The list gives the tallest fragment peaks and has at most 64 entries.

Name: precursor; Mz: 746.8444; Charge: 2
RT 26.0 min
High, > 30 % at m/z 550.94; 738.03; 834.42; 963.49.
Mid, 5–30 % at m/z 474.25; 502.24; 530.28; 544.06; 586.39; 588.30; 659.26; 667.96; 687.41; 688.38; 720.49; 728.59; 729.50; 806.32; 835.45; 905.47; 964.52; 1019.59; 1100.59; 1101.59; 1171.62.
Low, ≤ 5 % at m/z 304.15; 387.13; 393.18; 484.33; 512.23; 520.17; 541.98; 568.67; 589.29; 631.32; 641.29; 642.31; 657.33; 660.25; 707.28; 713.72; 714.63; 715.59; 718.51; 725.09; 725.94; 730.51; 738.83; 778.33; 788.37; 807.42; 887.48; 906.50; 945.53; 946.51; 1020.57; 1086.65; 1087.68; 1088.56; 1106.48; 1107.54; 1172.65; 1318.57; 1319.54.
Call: GTYAHEFVNSPDR
Match confidence: 0.99
PTMs: none | Formula: C65H93N19O22 | Precursor mass error: -0.0 ppm | Bond coverage: 11 of 12 | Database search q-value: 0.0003 | Precursor neutral mass: 1491.674 Da | Residues the ladder does not order: P11-D12
Labelled peaks: 304.15 (b3-18), 387.13 (y3), 393.18 (b4), 474.25 (y4), 502.24 (a5), 512.23 (b5-18), 530.28 (b5), 550.94 (y9^2), 586.39 (y10^2), 588.30 (y5), 589.29 (y5 iso1), 631.32 (a6), 641.29 (b6-18), 659.26 (b6), 660.25 (b6 iso1), 667.96 (y11^2), 687.41 (y6), 688.38 (y6 iso1), 718.51 (y12^2), 738.03 (precursor-18^2), 788.37 (b7-18), 806.32 (b7), 807.42 (b7 iso1), 834.42 (y7), 835.45 (y7 iso1), 887.48 (b8-18), 905.47 (b8), 906.50 (b8 iso1), 945.53 (y8-18), 963.49 (y8), 964.52 (y8 iso1), 1019.59 (b9), 1020.57 (b9 iso1), 1100.59 (y9), 1101.59 (y9 iso1), 1106.48 (b10), 1107.54 (b10 iso1), 1171.62 (y10), 1172.65 (y10 iso1), 1318.57 (b12), 1319.54 (b12 iso1)

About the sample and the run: Recorded for this sample: run type: fraction series; organism: Methanosaeta and Candidatus Velamenicoccus archaeovorus (enrichment culture); material: cells; medium: methanogenic medium with limonene as carbon source; fraction: gel slice 10. The protease here was trypsin. Instrument: LTQ Orbitrap Velos; fragmentation: CID. Expect fragment mass errors of up to 0.5 m/z.